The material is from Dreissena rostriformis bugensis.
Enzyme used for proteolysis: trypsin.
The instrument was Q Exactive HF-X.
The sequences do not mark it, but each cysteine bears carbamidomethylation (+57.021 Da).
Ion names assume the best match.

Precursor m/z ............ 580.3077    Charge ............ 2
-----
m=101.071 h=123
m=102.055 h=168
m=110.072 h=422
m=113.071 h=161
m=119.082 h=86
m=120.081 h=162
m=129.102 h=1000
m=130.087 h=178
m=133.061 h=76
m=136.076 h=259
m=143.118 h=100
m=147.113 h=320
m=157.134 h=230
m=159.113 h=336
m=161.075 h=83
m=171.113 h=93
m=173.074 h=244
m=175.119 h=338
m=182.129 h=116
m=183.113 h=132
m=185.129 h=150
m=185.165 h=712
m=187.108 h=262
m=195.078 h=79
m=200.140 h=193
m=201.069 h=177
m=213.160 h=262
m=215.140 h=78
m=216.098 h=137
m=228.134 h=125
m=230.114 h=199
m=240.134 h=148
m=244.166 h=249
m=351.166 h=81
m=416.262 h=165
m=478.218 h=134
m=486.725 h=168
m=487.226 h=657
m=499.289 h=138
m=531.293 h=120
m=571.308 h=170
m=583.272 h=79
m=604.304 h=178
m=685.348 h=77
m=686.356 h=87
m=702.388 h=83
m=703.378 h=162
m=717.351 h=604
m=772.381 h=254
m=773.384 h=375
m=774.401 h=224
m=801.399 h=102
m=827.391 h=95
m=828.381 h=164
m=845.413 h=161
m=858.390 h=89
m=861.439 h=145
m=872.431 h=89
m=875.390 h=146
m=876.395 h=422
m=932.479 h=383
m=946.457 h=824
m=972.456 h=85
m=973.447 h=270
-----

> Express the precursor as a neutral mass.
1158.601 Da, obtained as 2 × (m/z − 1.00728).

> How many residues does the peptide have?
It has 11 residues.

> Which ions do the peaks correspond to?
175.119 [y1 +R], 604.304 [y5], 703.378 [y6 +V], 774.401 [y7 +A], 861.439 [y8 +S], 932.479 [y9 +A], 228.134 [b2 +QV], 686.356 [y6-NH3], 101.071 [a1], 200.140 [a2], 571.308 [p-H2O²⁺], 102.055 [imm. E]

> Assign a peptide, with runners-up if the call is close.
QVASAVSNEVR
P(correct): 95%
Probable second peptide in the scan: VITQGEDIQR (2+, m/z 579.81): 213.160 [b2], 416.262 [y3], 499.289 [b5], 717.351 [y6], 845.413 [y7], 946.457 [y8]